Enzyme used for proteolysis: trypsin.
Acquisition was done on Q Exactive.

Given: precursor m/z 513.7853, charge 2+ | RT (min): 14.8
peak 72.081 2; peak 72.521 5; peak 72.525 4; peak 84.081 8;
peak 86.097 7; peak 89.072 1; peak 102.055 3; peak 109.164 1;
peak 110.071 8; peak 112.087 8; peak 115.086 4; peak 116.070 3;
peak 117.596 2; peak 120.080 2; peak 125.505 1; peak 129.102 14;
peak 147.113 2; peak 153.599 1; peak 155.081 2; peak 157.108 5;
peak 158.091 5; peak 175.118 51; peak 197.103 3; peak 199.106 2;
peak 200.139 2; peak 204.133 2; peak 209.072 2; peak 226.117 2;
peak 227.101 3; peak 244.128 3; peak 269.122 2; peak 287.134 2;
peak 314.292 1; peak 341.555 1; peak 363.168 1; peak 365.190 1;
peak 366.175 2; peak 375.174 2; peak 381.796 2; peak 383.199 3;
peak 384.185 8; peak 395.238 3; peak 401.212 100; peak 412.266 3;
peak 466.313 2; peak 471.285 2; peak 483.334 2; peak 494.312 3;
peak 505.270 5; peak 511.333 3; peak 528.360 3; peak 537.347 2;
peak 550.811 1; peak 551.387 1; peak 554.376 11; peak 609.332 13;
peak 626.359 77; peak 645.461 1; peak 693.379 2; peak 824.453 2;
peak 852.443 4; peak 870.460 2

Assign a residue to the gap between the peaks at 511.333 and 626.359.
The spacing of 115.026 matches aspartate (D), whose residue mass is 115.027.

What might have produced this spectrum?
RGVVVDPER
Assignment confidence: high, 99%

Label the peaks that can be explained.
175.118  y1
401.212  y3
870.460  y8
412.266  b4
511.333  b5
626.359  b6
852.443  b8
157.108  y1-H2O
158.091  y1-NH3
287.134  y2-NH3
383.199  y3-H2O
384.185  y3-NH3
197.103  b2-NH3
395.238  b4-NH3
494.312  b5-NH3
609.332  b6-NH3
483.334  a5
824.453  a8
505.270  precursor-NH3++
199.106  int. PE-CO
227.101  int. PE
72.081  Imm-V
102.055  Imm-E
112.087  Imm-R-NH3

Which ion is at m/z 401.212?
m/z 401.212 corresponds to y3, i.e. the last 3 residues (PER), charge 1+.

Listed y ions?
y1, y3 and y8.

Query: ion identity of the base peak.
The peak at m/z 401.212 is y3: the last 3 residues (PER), charge 1+.